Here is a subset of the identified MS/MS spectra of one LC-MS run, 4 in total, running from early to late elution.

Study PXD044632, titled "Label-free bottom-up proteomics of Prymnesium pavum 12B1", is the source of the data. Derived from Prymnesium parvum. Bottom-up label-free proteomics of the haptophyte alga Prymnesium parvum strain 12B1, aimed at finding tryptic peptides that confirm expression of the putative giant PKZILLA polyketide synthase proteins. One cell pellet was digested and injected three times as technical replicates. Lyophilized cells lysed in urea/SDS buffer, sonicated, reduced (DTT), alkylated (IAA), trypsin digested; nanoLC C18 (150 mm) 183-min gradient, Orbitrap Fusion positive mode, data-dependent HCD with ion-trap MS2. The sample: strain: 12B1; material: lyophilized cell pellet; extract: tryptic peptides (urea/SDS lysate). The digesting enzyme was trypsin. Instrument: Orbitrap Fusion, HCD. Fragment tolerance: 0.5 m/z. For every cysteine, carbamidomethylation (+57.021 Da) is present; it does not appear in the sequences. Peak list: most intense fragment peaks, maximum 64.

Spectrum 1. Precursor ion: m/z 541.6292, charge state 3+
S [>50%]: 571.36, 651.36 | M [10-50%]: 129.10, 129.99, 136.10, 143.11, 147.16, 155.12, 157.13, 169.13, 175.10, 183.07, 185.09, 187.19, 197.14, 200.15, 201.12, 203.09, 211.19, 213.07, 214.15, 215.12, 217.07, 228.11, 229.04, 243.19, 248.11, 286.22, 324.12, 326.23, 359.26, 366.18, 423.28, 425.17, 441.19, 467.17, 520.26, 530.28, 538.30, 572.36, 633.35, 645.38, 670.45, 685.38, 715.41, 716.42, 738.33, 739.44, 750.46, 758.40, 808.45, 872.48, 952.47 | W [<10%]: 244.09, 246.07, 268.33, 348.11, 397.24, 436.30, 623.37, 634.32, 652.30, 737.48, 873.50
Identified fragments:
* 147.16 = y1
* 246.07 = y2
* 359.26 = y3
* 571.36 = y5
* 286.22 = y5 2+
* 670.45 = y6
* 872.48 = y8
* 366.18 = b3
* 467.17 = b4
* 538.30 = b5
* 651.36 = b6
* 326.23 = b6 2+
* 750.46 = b7
* 952.47 = b9
* 738.33 = b14 2+
* 129.10 = y1-H2O
* 520.26 = b5-H2O
* 633.35 = b6-H2O
* 201.12 = a2
* 623.37 = a6 or b12-H2O 2+
* 572.36 = y5 M+1
* 652.30 = b6 M+1
* 873.50 = y8 M+1
Interpretation: EVHTALVSDVPDLVK at M+1 [99%]
Molecular formula: C72H120N18O24
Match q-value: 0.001

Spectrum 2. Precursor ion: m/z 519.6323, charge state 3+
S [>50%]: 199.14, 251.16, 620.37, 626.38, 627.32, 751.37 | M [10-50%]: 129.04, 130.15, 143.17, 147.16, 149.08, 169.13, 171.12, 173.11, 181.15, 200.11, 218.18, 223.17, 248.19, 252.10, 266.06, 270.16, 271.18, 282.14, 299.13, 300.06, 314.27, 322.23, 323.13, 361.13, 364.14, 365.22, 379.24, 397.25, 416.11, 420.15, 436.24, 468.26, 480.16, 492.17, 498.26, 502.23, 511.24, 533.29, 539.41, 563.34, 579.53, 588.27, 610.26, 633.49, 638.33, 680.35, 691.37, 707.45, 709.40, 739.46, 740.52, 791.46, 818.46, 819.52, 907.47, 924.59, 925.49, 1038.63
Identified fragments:
* 147.16 = y1
* 248.19 = y2
* 498.26 = y4
* 626.38 = y6
* 739.46 = y7
* 924.59 = y9
* 588.27 = y11 2+
* 199.14 = b2
* 270.16 = b3
* 633.49 = b6
* 818.46 = b8
* 129.04 = y1-H2O
* 502.23 = b5-H2O
* 171.12 = a2
* 181.15 = b2-H2O or y3 2+
Interpretation: (+27.99)-VAALHLGQLGAHLTK [85%] or none of these [15%]
Molecular formula: C70H117N21O19
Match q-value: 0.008

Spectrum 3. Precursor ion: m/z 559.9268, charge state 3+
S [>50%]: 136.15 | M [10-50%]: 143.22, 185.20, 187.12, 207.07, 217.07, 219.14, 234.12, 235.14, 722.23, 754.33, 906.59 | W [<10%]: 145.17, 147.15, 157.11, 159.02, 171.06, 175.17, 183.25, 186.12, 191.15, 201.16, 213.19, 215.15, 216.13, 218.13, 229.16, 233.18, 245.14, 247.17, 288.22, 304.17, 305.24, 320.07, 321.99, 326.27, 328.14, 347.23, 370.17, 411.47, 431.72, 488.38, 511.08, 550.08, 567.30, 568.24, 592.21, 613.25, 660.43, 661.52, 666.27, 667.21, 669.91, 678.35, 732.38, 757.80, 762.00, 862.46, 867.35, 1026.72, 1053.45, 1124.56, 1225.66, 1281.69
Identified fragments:
* 147.15 = y1
* 234.12 = y2
* 732.38 = y7
* 1053.45 = y10
* 1124.56 = y11
* 1225.66 = y12
* 613.25 = y12 2+
* 722.23 = y14 2+
* 216.13 = y2-H2O
* 288.22 = y3-NH3
* 304.17 = b3-H2O
* 207.07 = a2
* 217.07 = b2-H2O or y2-NH3
* 757.80 = y15 2+ or b15-H2O 2+
* 136.15 = imm(Y)
Interpretation: YASMTADAIANELASK and a sodium ion in place of a proton (+21.982 Da), position not fixed by the fragments [90%]

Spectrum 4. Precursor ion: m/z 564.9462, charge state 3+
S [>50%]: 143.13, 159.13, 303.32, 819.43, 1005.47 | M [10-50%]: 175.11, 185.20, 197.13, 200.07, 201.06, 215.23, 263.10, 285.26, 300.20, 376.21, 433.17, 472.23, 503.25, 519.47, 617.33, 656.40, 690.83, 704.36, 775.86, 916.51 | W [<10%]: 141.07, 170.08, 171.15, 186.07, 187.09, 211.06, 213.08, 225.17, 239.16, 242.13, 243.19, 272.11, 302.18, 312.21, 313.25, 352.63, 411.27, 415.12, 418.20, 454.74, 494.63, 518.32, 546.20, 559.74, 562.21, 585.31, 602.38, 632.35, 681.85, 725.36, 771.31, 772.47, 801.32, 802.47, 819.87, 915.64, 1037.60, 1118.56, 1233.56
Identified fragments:
* 175.11 = y1
* 303.32 = y2
* 418.20 = y3
* 519.47 = y4
* 704.36 = y6
* 352.63 = y6 2+
* 819.43 = y7
* 1005.47 = y8
* 503.25 = y8 2+
* 1118.56 = y9
* 559.74 = y9 2+
* 1233.56 = y10
* 617.33 = y10 2+
* 690.83 = y11 2+
* 775.86 = y13 2+
* 143.13 = b2
* 200.07 = b3
* 313.25 = b4
* 285.26 = y2-H2O
* 681.85 = y11-H2O 2+
* 159.13 = imm(W)
Interpretation: AAGLFDLWN(+0.98)GQTDKR [99%]
Molecular formula: C75H113N21O24
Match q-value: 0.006